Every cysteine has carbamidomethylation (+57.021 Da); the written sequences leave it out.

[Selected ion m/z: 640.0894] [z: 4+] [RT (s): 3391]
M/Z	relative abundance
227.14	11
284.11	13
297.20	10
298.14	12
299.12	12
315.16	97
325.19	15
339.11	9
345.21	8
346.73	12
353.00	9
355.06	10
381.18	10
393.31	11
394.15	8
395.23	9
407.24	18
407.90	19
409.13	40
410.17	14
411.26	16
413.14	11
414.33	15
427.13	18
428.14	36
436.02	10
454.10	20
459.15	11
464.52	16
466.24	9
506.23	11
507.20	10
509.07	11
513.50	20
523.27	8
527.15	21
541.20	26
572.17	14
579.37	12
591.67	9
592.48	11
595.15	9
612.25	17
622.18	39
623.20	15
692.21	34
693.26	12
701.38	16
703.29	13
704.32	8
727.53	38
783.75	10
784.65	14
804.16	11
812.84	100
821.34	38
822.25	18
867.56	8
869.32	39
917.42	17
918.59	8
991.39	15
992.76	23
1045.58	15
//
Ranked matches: {"HTGLPWELGLAEAHQTLMLNGLR": "confident"}
Mods: none; Theoretical neutral mass: 2556.3271 Da; Backbone bonds with an ion: 13 of 22; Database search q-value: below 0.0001; Protein match: Glutamate synthase [NADPH] large chain (gltA, P39812); Measured neutral mass: 2556.328 Da; Order taken from the database: H1-L4, A11-H14, T16-L17, G21-R23
Assigned peaks: 345.21 is y3+; 346.73 is b6++; 409.13 is b4+; 410.17 is b4+ isotope; 411.26 is b7++; 459.15 is y4+; 506.23 is b5+; 523.27 is y9++ or y14+++; 572.17 is y5+; 692.21 is b6+ or y12++; 703.29 is y6+; 727.53 is y13++; 783.75 is y14++; 812.84 is y15++; 821.34 is b7+; 822.25 is b7+ isotope; 869.32 is y16++; 917.42 is y8+; 918.59 is y8+ isotope; 991.39 is b9+; 1045.58 is y9+

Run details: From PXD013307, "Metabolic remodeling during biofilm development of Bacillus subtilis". Sample organism: Bacillus subtilis subsp. subtilis NCIB 3610 = ATCC 6051 = DSM 10. Experimental condition: strain: NCIB 3610; material: pellicle biofilm cells; time: 28 h. Protease: trypsin. The spectra were recorded with HCD fragmentation. Fragment masses are of low resolution, good to about 0.5 m/z.